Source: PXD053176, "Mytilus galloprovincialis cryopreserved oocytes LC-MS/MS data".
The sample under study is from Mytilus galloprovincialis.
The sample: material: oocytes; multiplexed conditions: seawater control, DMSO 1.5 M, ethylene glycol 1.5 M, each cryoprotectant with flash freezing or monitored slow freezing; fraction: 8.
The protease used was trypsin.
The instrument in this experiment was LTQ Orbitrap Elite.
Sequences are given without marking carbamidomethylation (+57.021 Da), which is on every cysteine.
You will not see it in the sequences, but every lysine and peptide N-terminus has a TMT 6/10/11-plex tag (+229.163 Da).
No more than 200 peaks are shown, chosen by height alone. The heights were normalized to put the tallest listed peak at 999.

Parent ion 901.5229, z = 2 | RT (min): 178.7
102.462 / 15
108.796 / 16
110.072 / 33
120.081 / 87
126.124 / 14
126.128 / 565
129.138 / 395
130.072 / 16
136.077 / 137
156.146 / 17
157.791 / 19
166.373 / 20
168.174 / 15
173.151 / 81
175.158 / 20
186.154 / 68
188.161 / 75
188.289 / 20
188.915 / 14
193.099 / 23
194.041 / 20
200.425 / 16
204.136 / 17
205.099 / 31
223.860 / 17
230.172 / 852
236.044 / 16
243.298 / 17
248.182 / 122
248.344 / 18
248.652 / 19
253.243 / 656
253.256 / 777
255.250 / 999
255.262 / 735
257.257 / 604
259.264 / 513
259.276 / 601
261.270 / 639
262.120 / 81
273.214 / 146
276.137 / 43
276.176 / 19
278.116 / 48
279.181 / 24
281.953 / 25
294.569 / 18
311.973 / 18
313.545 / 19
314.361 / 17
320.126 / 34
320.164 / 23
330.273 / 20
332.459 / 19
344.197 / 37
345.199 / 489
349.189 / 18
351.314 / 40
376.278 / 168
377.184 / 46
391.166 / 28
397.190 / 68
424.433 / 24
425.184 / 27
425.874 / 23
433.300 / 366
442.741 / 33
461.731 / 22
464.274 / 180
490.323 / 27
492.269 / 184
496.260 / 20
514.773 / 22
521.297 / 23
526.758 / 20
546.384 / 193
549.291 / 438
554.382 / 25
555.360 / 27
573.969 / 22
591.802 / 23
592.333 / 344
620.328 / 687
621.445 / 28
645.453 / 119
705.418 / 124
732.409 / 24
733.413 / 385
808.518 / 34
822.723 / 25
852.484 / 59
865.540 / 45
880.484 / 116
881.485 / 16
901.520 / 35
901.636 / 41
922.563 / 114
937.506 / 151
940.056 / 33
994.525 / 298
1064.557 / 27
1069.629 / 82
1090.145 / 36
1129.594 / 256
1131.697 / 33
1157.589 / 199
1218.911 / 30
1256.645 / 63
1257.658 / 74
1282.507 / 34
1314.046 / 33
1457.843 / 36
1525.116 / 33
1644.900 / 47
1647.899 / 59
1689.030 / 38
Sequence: DFGALFGGYVIGK (secure)
Elemental formula: C81[13C]8H134N16[15N]2O21
Calculated mass: 1801.0180 Da
Matched intensity: 49%
Backbone bonds with an ion: 12 of 12
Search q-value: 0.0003
Peak identities: [(230.17, "intact tag"), (620.33, "b4"), (126.13, "reporter"), (345.20, "b1"), (549.29, "b3"), (129.14, "reporter"), (733.41, "b5"), (433.30, "y2"), (592.33, "a4"), (994.53, "b8"), (1129.59, "a9"), (1157.59, "b9"), (546.38, "y3"), (492.27, "b2"), (464.27, "a2"), (376.28, "y1"), (937.51, "b7"), (136.08, "imm(Y)"), (705.42, "a5"), (645.45, "y4"), (880.48, "b6"), (922.56, "y7"), (120.08, "imm(F)"), (1069.63, "y8"), (262.12, "internal-FGG"), (852.48, "a6"), (278.12, "internal-GGY"), (377.18, "internal-GGYV"), (865.54, "y6"), (276.14, "internal-FGA"), (1457.84, "y12"), (901.52, "precursor^2+"), (808.52, "y5"), (425.18, "internal-FGGY"), (320.16, "internal-GYV"), (521.30, "a3"), (881.49, "b6 M+1"), (126.12, "reporter")]